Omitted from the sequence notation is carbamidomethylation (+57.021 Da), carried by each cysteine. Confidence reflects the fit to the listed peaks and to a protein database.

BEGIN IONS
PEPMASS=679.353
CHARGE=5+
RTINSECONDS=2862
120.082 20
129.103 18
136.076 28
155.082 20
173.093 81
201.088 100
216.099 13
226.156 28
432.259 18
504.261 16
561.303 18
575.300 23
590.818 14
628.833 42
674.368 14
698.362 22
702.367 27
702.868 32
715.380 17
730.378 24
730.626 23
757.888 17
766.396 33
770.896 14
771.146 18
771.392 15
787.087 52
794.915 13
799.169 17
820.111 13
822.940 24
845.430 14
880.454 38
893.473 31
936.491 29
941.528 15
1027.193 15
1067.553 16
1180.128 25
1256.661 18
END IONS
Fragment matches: 432.26 y4+, 561.30 y5+, 698.36 y6+, 845.43 y7+, 1256.66 y10+, 628.83 y10++, 702.37 y11++, 766.40 y12++, 822.94 y13++, 880.45 y14++, 1067.55 y17++, 1180.13 y19++, 787.09 y19+++, 820.11 y20+++, 893.47 y22+++, 936.49 y23+++, 1027.19 y26+++, 201.09 b2+, 757.89 y12-NH3++, 173.09 a2+, 216.10 internal SQ, 226.16 internal PK, 715.38 internal PKNFID, 120.08 F immonium, 136.08 Y immonium, 702.87 y11++ iso1
Best candidate: AELGSQEGYVPKNFIDIQFPKWFHEGLSR
Estimated probability: 90%
Alternatives: none
Mods: none; Elemental formula: C158H230N40O44; Calculated mass: 3391.6990 Da; Explained intensity: 76%; Bond coverage: 16 of 28; Taxon: Homo sapiens; Neutral mass: 3391.729 Da; Order taken from the database: A1-E2, G4-Q6, G8-Y9, P11-K12, N13-I15, P20-W22, G26-R29

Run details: Organism of origin: Homo sapiens. Enzyme used for proteolysis: trypsin. Fragmentation: HCD.